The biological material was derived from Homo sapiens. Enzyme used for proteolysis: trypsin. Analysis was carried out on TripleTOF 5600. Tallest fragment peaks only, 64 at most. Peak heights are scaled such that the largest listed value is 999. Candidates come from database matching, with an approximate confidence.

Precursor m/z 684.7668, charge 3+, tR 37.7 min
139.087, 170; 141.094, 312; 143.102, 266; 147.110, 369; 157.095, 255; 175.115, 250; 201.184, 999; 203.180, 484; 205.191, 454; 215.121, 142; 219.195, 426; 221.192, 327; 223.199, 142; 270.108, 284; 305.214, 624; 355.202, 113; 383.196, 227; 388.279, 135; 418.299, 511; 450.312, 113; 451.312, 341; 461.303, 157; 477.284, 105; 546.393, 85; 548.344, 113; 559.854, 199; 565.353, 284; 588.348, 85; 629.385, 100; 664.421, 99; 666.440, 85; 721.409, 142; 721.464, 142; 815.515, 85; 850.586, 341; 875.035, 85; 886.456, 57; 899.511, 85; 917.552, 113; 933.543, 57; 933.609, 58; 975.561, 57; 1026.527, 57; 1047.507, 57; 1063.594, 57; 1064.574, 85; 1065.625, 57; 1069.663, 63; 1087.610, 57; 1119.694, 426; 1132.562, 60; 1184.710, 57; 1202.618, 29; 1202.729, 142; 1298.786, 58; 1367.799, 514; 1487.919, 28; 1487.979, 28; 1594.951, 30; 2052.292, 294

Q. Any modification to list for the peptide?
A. Yes, as follows: an iTRAQ 8-plex tag on the N-terminus, an iTRAQ 8-plex tag on K2 and an iTRAQ 8-plex tag on K11.

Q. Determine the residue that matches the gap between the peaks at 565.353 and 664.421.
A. They sit 99.068 apart, and that matches valine (V) (residue mass 99.068).

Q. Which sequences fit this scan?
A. [iTRAQ8plex]-LK[iTRAQ8plex]PGDLVGVNK[iTRAQ8plex]
Chance of being right: 99%

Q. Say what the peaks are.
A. 270.11 internal PGD, 418.30 b1, 451.31 y1, 548.34 y2-NH3, 565.35 y2, 664.42 y3, 666.44 b7++, 721.46 y4, 850.59 b2, 933.61 y6, 1119.69 b5, 1184.71 y9-H2O, 1487.92 b9

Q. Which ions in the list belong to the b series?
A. b1, b2, b5, b7 and b9.

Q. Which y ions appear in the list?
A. y1, y2, y3, y4 and y6.

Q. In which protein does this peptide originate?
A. 26S proteasome regulatory subunit 6A (PSMC3, P17980), residues 145 to 155.